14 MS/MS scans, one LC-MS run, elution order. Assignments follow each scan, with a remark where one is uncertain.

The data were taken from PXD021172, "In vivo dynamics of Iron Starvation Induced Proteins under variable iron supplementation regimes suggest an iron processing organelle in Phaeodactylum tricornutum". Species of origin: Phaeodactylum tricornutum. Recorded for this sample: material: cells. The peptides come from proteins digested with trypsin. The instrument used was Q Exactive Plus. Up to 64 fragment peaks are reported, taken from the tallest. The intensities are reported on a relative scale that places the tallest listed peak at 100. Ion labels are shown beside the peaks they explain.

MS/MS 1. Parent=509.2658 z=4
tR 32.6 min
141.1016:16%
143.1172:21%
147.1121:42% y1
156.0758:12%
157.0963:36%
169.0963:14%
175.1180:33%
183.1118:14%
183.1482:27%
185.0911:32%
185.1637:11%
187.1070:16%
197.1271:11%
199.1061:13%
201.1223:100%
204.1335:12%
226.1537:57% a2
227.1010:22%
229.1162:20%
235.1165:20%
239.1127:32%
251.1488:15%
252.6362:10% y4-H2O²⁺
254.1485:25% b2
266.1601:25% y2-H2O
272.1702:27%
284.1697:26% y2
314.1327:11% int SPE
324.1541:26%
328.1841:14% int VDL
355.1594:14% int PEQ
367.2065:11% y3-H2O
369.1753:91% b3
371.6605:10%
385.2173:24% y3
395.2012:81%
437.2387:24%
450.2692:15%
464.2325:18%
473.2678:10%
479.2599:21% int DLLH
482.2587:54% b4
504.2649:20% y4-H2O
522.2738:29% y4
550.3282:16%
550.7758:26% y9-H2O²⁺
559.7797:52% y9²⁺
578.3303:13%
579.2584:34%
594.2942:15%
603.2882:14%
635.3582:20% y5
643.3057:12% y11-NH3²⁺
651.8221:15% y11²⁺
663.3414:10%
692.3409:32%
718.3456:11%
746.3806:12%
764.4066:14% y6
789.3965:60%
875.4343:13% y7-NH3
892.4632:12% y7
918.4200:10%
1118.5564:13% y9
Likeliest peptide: [Carbamidomethyl]-PVDLLHPSPEQELHTHK
Reliability: 0.65
Next best: PVD[Carbamidomethyl]LLHPSPEQELHTHK [0.05]

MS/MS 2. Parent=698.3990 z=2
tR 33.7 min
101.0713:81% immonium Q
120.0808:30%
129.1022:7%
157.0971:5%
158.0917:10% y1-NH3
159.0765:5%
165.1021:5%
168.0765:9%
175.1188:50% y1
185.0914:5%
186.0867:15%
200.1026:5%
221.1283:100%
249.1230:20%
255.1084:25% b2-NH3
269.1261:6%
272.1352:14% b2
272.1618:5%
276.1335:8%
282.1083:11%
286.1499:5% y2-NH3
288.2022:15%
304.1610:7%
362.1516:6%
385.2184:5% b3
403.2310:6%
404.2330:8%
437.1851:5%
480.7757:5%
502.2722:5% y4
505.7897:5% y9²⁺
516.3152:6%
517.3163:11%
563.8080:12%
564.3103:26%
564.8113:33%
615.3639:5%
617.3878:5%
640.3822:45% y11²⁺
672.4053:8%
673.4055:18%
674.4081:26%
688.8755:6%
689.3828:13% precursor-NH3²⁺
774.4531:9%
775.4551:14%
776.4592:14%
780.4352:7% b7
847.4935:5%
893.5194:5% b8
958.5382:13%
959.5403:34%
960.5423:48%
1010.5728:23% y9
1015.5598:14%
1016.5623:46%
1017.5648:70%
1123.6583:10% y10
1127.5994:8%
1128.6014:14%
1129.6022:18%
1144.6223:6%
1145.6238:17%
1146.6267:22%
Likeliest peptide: DRLPANLIQAQR via the M+1 peak
Reliability: 0.99
Next best: nothing close
Chemical formula: C59H103N21O18

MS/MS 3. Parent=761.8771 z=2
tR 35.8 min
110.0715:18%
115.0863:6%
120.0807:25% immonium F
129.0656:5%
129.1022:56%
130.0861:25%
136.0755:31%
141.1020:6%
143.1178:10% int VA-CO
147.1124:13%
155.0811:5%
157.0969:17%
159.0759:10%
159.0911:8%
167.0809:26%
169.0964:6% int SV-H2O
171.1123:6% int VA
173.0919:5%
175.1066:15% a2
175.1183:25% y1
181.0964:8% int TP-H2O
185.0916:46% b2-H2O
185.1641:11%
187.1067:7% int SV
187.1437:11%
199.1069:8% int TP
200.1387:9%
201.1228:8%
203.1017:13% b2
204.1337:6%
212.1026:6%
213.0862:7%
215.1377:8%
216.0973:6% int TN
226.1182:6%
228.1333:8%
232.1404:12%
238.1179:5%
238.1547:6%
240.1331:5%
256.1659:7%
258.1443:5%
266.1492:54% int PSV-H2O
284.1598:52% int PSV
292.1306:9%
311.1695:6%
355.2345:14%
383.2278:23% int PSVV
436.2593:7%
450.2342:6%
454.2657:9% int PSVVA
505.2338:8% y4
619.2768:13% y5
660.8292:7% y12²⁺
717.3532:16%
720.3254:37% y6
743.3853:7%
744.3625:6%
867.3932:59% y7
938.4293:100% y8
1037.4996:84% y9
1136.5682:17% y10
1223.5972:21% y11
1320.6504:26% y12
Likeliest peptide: TTPSVVAFTNSGE[Carbamidomethyl]R
Reliability: 0.70
Next best: nothing close

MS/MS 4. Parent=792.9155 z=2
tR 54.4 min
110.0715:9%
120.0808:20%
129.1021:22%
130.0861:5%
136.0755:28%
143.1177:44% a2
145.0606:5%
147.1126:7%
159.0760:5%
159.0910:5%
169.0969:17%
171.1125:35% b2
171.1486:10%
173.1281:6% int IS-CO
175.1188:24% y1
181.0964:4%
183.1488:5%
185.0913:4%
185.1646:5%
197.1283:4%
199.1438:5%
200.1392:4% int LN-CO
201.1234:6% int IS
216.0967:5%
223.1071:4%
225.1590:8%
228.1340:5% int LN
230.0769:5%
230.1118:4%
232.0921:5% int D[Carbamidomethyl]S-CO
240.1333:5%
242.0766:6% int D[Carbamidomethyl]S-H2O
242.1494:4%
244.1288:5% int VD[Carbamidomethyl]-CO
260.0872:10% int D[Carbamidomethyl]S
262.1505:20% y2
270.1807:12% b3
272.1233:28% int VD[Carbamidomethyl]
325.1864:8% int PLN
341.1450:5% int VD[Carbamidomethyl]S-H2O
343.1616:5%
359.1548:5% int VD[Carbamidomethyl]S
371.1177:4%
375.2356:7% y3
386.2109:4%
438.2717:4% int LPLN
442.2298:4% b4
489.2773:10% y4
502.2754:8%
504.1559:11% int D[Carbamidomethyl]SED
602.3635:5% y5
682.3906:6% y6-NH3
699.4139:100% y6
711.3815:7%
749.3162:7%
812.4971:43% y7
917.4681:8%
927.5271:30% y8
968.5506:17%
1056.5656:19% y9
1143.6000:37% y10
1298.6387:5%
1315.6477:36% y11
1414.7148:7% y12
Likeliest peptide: GIVD[Carbamidomethyl]SEDLPLNISR
Reliability: 0.90
Next best: nothing close
Chemical formula: C67H113N19O25
Error: +0.6 ppm

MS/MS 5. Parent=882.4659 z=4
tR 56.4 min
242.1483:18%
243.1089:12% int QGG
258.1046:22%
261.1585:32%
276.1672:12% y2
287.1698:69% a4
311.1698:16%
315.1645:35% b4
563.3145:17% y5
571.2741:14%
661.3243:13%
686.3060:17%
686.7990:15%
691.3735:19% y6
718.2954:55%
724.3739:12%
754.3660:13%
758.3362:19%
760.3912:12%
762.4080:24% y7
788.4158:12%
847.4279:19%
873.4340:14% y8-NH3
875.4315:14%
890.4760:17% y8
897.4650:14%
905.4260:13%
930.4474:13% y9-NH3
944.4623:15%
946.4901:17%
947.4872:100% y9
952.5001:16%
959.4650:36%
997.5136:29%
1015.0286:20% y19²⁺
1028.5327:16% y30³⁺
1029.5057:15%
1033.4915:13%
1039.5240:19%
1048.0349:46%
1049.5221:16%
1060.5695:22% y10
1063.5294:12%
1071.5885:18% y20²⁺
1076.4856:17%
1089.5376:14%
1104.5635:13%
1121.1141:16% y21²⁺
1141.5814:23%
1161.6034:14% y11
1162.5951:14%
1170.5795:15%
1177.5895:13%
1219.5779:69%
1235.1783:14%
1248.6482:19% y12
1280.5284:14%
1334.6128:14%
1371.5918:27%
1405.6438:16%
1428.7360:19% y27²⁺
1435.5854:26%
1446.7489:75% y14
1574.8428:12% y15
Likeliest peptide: SGGIQGGISN[Deamidated]GENIVIHVAFKPTSTIGQAQSTVTR via the M+1 peak
Reliability: 0.60
Next best: SGGIQGGISNGEN[Deamidated]IVIHVAFKPTSTIGQAQSTVTR via the M+1 peak [0.25]; SGGIQGGISNGENIVIHVAFKPTSTIGQAQSTVTR via the M+2 peak [0.05]

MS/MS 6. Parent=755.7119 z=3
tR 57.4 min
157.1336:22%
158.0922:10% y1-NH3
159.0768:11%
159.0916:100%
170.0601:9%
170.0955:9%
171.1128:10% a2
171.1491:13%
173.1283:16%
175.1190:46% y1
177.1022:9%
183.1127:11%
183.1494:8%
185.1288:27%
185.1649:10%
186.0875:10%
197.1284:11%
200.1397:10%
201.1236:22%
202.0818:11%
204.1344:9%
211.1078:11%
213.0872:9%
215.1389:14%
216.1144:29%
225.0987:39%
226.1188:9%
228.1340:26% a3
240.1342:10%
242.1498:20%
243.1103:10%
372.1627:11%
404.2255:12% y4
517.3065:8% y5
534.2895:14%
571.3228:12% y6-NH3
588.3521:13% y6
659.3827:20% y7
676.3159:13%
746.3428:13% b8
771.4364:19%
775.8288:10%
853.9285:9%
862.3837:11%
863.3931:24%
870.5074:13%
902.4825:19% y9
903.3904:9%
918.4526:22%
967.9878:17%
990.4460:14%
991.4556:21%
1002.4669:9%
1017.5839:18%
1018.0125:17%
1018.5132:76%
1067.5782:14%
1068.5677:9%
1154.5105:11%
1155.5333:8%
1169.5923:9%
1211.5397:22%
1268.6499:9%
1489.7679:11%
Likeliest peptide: TPGFSGAQLENLM[Oxidation]NEAAISAAR via the M+1 peak
Reliability: 0.85
Next best: nothing close
Chemical formula: C95H154N28O34S

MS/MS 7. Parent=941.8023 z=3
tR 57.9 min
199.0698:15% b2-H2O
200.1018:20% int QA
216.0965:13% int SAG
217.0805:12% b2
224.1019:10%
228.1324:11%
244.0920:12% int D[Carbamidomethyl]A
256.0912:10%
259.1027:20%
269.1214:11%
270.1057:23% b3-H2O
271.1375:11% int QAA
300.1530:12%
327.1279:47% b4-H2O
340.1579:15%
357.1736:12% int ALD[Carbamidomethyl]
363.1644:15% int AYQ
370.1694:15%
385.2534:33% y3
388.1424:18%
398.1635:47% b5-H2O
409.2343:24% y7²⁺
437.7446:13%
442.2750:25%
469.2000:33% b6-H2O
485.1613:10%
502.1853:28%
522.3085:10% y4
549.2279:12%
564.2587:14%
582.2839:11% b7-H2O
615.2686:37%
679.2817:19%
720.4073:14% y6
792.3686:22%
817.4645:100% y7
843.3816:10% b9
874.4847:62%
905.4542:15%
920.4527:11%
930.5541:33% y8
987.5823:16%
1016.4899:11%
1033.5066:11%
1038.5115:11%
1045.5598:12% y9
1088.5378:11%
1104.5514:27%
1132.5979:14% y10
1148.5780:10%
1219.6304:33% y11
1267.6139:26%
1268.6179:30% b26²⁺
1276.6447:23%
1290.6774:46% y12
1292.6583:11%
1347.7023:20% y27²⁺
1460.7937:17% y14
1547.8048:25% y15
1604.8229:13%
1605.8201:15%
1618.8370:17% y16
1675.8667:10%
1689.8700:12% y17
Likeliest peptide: ESAGAALD[Carbamidomethyl]AYQAASGIASSDLPPTHPIR
Reliability: 0.70
Next best: nothing close

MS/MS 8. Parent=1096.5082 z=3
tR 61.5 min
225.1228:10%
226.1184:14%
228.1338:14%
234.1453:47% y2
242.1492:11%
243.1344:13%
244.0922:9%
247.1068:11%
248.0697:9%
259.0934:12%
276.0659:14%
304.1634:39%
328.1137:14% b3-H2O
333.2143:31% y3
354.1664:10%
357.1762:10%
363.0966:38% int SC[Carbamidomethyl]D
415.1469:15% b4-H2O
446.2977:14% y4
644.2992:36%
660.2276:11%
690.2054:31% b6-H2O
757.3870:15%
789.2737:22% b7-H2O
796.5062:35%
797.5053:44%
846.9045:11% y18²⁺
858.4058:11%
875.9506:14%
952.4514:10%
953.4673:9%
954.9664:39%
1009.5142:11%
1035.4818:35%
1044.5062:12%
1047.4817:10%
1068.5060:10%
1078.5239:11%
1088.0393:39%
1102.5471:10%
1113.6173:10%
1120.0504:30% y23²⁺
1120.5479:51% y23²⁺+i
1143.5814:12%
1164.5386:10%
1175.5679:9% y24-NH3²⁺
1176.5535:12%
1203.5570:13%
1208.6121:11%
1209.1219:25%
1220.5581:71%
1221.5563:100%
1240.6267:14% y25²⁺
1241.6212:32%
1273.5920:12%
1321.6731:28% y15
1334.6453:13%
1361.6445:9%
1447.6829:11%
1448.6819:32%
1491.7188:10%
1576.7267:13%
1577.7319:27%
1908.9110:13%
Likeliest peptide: ESESC[Carbamidomethyl]DVLQGFQLTHSM[Oxidation]GGGTGSGMGTLLVSK via the M+1 peak
Reliability: 0.50
Next best: ESESC[Carbamidomethyl]DVLQGFQLTH[Oxidation]SMGGGTGSGMGTLLVSK via the M+1 peak [0.10]

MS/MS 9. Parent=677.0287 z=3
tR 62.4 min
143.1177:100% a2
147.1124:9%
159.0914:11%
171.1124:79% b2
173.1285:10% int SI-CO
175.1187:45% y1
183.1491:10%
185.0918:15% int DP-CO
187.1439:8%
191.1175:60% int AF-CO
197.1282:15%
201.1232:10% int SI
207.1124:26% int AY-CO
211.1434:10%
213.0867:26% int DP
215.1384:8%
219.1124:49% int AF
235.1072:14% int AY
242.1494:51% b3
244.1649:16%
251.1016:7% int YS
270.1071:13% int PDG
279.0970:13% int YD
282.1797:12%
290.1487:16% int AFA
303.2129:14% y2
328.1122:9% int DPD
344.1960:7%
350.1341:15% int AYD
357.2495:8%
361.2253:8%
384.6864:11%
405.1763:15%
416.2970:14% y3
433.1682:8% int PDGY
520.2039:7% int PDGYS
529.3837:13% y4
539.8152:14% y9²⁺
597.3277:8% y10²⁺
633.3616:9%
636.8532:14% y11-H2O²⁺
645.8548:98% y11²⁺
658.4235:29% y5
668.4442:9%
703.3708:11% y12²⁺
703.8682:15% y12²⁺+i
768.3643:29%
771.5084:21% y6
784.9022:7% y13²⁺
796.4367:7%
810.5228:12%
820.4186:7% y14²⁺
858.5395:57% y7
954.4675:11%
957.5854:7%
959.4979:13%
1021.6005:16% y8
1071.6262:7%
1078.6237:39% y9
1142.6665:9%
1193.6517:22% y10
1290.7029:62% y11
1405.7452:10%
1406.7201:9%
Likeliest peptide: GLAFAYDPDGYSIEIIKR via the M+1 peak
Reliability: 0.90
Next best: nothing close
Chemical formula: C94H142N22O28

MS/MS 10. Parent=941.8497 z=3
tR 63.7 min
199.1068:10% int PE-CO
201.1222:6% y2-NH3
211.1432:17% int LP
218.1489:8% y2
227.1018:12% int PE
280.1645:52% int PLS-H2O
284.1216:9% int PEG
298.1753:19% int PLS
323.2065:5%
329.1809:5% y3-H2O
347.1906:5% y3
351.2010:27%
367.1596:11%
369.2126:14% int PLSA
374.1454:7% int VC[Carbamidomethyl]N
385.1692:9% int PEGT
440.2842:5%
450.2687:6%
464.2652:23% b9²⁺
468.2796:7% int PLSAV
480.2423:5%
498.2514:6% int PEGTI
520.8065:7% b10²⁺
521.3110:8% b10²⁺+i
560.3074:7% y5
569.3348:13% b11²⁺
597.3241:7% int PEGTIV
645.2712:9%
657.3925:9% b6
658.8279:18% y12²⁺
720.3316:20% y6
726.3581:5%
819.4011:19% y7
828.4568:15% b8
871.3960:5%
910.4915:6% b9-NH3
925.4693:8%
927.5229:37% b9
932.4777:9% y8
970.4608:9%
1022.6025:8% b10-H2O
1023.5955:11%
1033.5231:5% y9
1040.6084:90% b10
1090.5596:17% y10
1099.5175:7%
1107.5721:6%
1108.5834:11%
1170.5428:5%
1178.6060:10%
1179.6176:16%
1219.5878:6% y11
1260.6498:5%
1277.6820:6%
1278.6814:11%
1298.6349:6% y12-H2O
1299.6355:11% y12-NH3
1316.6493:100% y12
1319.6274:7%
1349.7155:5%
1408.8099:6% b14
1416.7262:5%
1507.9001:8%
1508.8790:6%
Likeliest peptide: [Carbamidomethyl]-KASLTVGNVLPLSAVPEGTIVC[Carbamidomethyl]NVEAK
Reliability: 0.55
Next best: K[Carbamidomethyl]ASLTVGNVLPLSAVPEGTIVC[Carbamidomethyl]NVEAK [0.10]

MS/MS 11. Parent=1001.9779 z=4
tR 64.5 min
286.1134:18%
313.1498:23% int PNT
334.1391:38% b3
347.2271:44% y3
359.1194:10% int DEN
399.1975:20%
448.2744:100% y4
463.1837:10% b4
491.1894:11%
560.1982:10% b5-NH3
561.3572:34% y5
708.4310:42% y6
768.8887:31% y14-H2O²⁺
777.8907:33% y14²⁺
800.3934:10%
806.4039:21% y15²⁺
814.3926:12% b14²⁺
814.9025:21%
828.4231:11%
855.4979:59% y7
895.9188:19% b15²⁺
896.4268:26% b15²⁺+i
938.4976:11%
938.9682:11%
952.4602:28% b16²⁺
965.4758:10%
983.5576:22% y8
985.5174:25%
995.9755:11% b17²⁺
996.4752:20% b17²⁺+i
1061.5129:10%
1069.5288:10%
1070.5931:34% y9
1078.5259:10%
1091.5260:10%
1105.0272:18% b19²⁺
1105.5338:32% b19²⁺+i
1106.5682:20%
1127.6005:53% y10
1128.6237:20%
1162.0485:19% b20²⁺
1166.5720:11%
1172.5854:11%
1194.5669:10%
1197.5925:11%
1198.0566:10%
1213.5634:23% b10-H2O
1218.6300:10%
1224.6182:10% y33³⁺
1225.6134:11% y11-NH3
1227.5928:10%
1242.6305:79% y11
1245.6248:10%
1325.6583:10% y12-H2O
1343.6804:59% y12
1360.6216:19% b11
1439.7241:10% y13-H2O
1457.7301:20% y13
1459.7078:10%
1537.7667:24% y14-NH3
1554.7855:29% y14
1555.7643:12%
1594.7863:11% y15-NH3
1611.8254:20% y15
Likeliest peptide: FADENFELKHEGPLYLSM[Oxidation]ANAGPNTN[Deamidated]GSQFFITTVK
Reliability: 0.99
Next best: nothing close
Chemical formula: C180H266N44O58S
Error: -2.8 ppm

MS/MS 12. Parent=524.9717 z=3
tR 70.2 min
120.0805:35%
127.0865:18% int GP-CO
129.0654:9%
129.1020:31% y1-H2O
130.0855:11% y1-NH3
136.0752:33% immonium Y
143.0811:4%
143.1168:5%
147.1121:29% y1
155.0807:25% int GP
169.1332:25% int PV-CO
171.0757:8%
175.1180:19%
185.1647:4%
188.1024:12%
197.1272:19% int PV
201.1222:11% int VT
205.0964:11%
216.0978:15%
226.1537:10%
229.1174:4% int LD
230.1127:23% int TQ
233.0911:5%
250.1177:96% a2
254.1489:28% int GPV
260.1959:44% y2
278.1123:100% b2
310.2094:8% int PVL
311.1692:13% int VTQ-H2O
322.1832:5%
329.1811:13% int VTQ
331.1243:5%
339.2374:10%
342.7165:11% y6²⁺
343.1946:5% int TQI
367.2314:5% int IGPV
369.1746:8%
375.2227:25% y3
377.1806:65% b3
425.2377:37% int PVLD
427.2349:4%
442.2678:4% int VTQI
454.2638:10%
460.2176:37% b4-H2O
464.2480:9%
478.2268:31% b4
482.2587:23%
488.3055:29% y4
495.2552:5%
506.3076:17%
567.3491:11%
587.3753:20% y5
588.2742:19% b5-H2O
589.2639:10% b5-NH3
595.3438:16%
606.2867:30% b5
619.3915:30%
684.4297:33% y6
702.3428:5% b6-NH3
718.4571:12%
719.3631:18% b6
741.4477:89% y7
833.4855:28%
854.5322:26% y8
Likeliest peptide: [Carbamidomethyl]-GYVTQIIGPVLDIK
Reliability: 0.75
Next best: nothing close

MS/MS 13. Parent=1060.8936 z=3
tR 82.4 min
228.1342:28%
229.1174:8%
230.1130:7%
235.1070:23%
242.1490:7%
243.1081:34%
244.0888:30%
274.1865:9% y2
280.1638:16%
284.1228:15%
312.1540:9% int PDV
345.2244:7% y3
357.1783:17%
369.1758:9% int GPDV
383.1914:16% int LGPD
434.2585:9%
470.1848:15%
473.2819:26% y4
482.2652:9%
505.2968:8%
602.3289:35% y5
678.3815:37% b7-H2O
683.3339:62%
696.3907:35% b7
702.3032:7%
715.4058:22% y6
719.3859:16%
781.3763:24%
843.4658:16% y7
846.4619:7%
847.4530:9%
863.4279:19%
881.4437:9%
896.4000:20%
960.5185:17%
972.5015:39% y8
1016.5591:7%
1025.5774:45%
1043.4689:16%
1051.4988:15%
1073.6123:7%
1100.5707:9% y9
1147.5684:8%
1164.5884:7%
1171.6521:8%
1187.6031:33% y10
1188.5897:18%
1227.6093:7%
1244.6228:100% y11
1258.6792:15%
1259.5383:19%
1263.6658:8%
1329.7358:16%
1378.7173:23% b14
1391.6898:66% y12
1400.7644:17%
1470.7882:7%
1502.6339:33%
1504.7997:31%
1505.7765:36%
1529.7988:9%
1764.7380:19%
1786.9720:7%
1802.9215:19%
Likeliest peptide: TILGPDVPVSGNLDPTVLFGSQEQIEQAVR via the M+1 peak
Reliability: 0.90
Next best: nothing close
Chemical formula: C140H227N37O47

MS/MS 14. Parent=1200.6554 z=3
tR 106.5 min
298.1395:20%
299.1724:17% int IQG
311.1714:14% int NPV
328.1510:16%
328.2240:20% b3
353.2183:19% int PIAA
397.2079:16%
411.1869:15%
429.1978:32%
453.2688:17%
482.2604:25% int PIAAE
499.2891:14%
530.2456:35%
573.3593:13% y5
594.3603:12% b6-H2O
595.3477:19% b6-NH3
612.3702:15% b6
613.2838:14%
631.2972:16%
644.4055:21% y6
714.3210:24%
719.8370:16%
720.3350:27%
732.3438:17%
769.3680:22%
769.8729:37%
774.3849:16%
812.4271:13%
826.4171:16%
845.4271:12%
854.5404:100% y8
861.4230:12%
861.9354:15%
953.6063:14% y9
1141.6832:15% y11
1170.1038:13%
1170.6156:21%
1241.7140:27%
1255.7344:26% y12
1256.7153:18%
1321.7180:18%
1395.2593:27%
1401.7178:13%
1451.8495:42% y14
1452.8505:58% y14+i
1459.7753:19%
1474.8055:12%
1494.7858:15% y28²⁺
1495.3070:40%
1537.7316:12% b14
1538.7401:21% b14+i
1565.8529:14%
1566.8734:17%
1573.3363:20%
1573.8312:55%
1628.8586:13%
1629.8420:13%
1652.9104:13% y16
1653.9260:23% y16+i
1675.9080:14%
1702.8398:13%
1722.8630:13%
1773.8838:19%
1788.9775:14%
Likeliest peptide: TLIQGVAEFC[Carbamidomethyl]PEAVIAIISNPVNSTVPIAAEILK with a sodium ion in place of a proton (+21.982 Da); the site is not settled
Reliability: 0.40
Next best: nothing close